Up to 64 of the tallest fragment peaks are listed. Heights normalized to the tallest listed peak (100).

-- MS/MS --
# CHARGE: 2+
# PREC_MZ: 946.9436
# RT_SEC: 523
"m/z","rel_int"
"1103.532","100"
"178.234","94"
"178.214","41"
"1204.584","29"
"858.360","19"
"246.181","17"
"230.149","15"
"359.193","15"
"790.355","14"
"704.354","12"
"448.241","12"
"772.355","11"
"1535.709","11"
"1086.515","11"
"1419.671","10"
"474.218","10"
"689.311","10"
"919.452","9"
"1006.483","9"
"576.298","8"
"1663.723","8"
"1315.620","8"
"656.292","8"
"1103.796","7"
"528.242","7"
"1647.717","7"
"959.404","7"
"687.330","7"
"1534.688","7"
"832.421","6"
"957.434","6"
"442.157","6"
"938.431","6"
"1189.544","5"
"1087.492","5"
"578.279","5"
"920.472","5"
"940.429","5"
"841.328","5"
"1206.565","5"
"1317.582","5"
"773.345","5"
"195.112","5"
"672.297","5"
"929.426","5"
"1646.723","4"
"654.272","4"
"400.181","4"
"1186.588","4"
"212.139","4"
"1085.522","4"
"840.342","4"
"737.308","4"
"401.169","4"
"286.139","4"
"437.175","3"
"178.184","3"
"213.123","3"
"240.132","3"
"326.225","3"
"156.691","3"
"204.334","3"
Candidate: TKEDSQTPSSQQQSDVK
Confidence: almost certain
Mods: none
Chemical formula: C75H125N23O34
Theoretical neutral mass: 1891.8759 Da
Bonds covered: 12 of 16
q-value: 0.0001
Protein: WD-40 repeat-containing protein MSI4 (MSI4, O22607)
Organism: Arabidopsis thaliana
Fragment assignments:
- y(10), 1103.53
- y(11), 1204.58
- y(2), 246.18
- b(2), 230.15
- b(3), 359.19
- b(7), 790.36
- y(6), 704.35
- y(4), 448.24
- b(7)-H2O, 772.36
- y(10)-NH3, 1086.52
- y(13), 1419.67
- b(4), 474.22
- b(6), 689.31
- y(8), 919.45
- y(9), 1006.48
- y(5), 576.30
- y(15), 1663.72
- y(12)-NH3, 1315.62
- int(PSSQQ), 528.24
- b(15), 1647.72
- y(6)-NH3, 687.33
- y(14), 1534.69
- y(7), 832.42
- b(9)-NH3, 957.43
- precursor-NH3++, 938.43
- b(11), 1189.54
- b(12), 1317.58
- b(7)-NH3, 773.35
- y(15)-NH3, 1646.72
- int(PSSQ), 400.18
- y(11)-H2O, 1186.59
- b(2)-H2O, 212.14
- y(10)-H2O, 1085.52
- int(TPS), 286.14
- b(2)-NH3, 213.12

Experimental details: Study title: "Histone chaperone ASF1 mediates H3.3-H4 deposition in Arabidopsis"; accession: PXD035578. The material is from Arabidopsis thaliana. The sample: strain: Col-0; method: IP-MS, 140 min gradient, Orbitrap. Proteolytic enzyme: trypsin. Which fragmentation method? HCD.